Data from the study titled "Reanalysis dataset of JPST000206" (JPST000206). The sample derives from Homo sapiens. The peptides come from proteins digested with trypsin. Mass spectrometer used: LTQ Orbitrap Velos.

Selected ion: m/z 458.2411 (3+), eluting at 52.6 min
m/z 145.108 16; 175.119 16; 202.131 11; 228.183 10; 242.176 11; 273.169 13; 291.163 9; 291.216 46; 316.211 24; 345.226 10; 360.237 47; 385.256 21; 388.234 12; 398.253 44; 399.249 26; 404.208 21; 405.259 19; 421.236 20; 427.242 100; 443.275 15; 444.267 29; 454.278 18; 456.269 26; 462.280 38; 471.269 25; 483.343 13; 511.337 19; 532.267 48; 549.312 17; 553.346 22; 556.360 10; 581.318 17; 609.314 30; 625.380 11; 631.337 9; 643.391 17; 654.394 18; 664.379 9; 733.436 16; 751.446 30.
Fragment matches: 145.11 is cleaved tag | 291.22 is y1 | 388.23 is y2-NH3 | 398.25 is b3-H3PO4 | 405.26 is y2 | 444.27 is y3-H2O | 462.28 is y3 | 511.34 is b4-H3PO4 | 549.31 is y4 | 581.32 is a4 | 609.31 is b4
Candidate: (+144.10)-LS(+79.97)AIAGSSGNK(+144.10) (0.98)
Formula: C49[13C]6H98N15[15N]2O21P
Calculated monoisotopic mass: 1371.7003 Da
Mass error: +0.9 ppm
Matched intensity: 31%
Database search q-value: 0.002
Protein match: Signal-induced proliferation-associated 1-like protein 3 (SIPA1L3, O60292)
Species: Homo sapiens
Neutral mass: 1371.701 Da